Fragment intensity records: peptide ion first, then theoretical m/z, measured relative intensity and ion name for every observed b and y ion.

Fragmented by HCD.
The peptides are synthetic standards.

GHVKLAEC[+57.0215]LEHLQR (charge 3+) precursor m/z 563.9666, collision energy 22
Peak: 195.088 / 50 [b2]
Peak: 277.164 / 17 [y4++]
Peak: 294.156 / 50 [b3]
Peak: 478.243 / 33 [y7++]
Peak: 553.320 / 33 [y4]
Peak: 569.290 / 33 [b10++]
Peak: 578.282 / 33 [y9++]
Peak: 634.824 / 33 [y10++]
Peak: 682.363 / 17 [y5]
Peak: 698.872 / 83 [y11++]
Peak: 748.406 / 100 [y12++]

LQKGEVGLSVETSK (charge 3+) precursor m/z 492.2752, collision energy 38
Peak: 147.113 / 30 [y1]
Peak: 234.145 / 48 [y2]
Peak: 242.150 / 22 [b2]
Peak: 335.193 / 62 [y3]
Peak: 427.266 / 11 [b4]
Peak: 464.235 / 60 [y4]
Peak: 556.309 / 11 [b5]
Peak: 563.304 / 35 [y5]
Peak: 617.338 / 3 [y12++]
Peak: 650.336 / 100 [y6]
Peak: 655.377 / 5 [b6]
Peak: 712.399 / 21 [b7]
Peak: 763.420 / 12 [y7]
Peak: 820.441 / 23 [y8]
Peak: 919.509 / 3 [y9]

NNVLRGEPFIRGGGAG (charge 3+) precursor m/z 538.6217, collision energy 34
Peak: 147.076 / 8 [y2]
Peak: 204.098 / 1 [y3]
Peak: 229.093 / 38 [b2]
Peak: 328.162 / 11 [b3]
Peak: 392.209 / 1 [b7++]
Peak: 416.227 / 32 [y9++]
Peak: 441.246 / 2 [b4]
Peak: 474.242 / 15 [y6]
Peak: 570.812 / 1 [b10++]
Peak: 587.326 / 51 [y7]
Peak: 597.347 / 1 [b5]
Peak: 643.852 / 100 [y13++]
Peak: 648.862 / 5 [b11++]
Peak: 654.368 / 2 [b6]
Peak: 677.373 / 3 [b12++]
Peak: 693.386 / 85 [y14++]
Peak: 705.884 / 3 [b13++]
Peak: 734.394 / 44 [y8]
Peak: 750.408 / 31 [y15++]
Peak: 769.913 / 5 [b15++]
Peak: 783.411 / 19 [b7]
Peak: 831.447 / 49 [y9]
Peak: 1017.511 / 5 [y11]

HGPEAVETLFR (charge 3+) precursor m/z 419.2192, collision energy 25
Peak: 175.119 / 10 [y1]
Peak: 195.088 / 3 [b2]
Peak: 211.095 / 1 [b4++]
Peak: 246.614 / 3 [b5++]
Peak: 268.663 / 2 [y4++]
Peak: 296.148 / 3 [b6++]
Peak: 322.187 / 25 [y2]
Peak: 411.193 / 2 [b8++]
Peak: 421.183 / 15 [b4]
Peak: 435.271 / 17 [y3]
Peak: 492.220 / 100 [b5]
Peak: 536.319 / 50 [y4]
Peak: 591.289 / 37 [b6]
Peak: 665.362 / 54 [y5]
Peak: 720.331 / 9 [b7]
Peak: 764.430 / 3 [y6]
Peak: 821.379 / 2 [b8]

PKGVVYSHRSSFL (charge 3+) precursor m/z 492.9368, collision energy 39
Peak: 132.102 / 55 [y1]
Peak: 226.155 / 44 [b2]
Peak: 279.170 / 16 [y2]
Peak: 283.176 / 17 [b3]
Peak: 373.701 / 12 [y6++]
Peak: 382.245 / 23 [b4]
Peak: 417.217 / 9 [y7++]
Peak: 481.313 / 14 [b5]
Peak: 498.749 / 11 [y8++]
Peak: 512.788 / 3 [b9++]
Peak: 548.283 / 7 [y9++]
Peak: 599.820 / 4 [b11++]
Peak: 609.336 / 35 [y5]
Peak: 626.328 / 7 [y11++]
Peak: 644.377 / 3 [b6]
Peak: 746.394 / 51 [y6]
Peak: 833.426 / 100 [y7]
Peak: 996.490 / 93 [y8]
Peak: 1095.558 / 37 [y9]
Peak: 1194.627 / 5 [y10]
Peak: 1251.648 / 18 [y11]

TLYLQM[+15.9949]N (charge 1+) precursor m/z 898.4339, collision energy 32
Peak: 133.061 / 29 [y1]
Peak: 215.139 / 94 [b2]
Peak: 280.096 / 95 [y2]
Peak: 378.202 / 100 [b3]
Peak: 408.155 / 44 [y3]
Peak: 491.286 / 22 [b4]
Peak: 521.239 / 19 [y4]
Peak: 684.302 / 18 [y5]

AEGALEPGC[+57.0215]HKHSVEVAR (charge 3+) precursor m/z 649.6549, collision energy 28
Peak: 175.119 / 1 [y1]
Peak: 201.087 / 16 [b2]
Peak: 258.108 / 14 [b3]
Peak: 329.146 / 11 [b4]
Peak: 345.224 / 1 [y3]
Peak: 399.217 / 2 [y7++]
Peak: 442.230 / 5 [b5]
Peak: 531.794 / 1 [y9++]
Peak: 571.272 / 6 [b6]
Peak: 573.336 / 1 [y5]
Peak: 611.809 / 1 [y10++]
Peak: 640.320 / 3 [y11++]
Peak: 644.299 / 2 [b12++]
Peak: 660.367 / 4 [y6]
Peak: 688.846 / 100 [y12++]
Peak: 737.349 / 1 [b14++]
Peak: 753.368 / 19 [y13++]
Peak: 797.426 / 7 [y7]
Peak: 809.910 / 27 [y14++]
Peak: 845.428 / 5 [y15++]
Peak: 873.939 / 45 [y16++]
Peak: 925.521 / 1 [y8]
Peak: 938.460 / 1 [y17++]

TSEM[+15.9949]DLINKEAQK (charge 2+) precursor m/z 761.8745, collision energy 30
Peak: 147.113 / 57 [y1]
Peak: 189.087 / 29 [b2]
Peak: 275.171 / 29 [y2]
Peak: 318.130 / 7 [b3]
Peak: 346.208 / 57 [y3]
Peak: 465.165 / 7 [b4]
Peak: 475.251 / 36 [y4]
Peak: 580.192 / 29 [b5]
Peak: 667.835 / 57 [y11++]
Peak: 693.276 / 29 [b6]
Peak: 711.351 / 50 [y12++]
Peak: 717.389 / 100 [y6]
Peak: 806.360 / 14 [b7]
Peak: 830.473 / 79 [y7]
Peak: 943.557 / 50 [y8]
Peak: 1058.584 / 64 [y9]
Peak: 1177.541 / 14 [b10]
Peak: 1205.620 / 29 [y10]
Peak: 1376.636 / 14 [b12]

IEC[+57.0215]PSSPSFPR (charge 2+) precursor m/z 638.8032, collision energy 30
Peak: 175.119 / 1 [y1]
Peak: 243.134 / 22 [b2]
Peak: 272.172 / 6 [y2]
Peak: 302.166 / 2 [y5++]
Peak: 403.165 / 21 [b3]
Peak: 419.240 / 2 [y3]
Peak: 437.725 / 14 [y8++]
Peak: 506.272 / 1 [y4]
Peak: 517.740 / 49 [y9++]
Peak: 603.325 / 25 [y5]
Peak: 690.357 / 9 [y6]
Peak: 777.389 / 12 [y7]
Peak: 874.442 / 100 [y8]
Peak: 1034.472 / 25 [y9]
Peak: 1163.515 / 3 [y10]

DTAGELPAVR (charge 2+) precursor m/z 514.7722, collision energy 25
Peak: 175.119 / 7 [y1]
Peak: 217.082 / 34 [b2]
Peak: 288.119 / 6 [b3]
Peak: 345.140 / 12 [b4]
Peak: 345.224 / 3 [y3]
Peak: 406.735 / 12 [y8++]
Peak: 442.277 / 99 [y4]
Peak: 457.259 / 3 [y9++]
Peak: 474.183 / 19 [b5]
Peak: 555.361 / 57 [y5]
Peak: 587.267 / 11 [b6]
Peak: 684.404 / 24 [y6]
Peak: 741.425 / 100 [y7]
Peak: 812.462 / 70 [y8]
Peak: 854.425 / 1 [b9]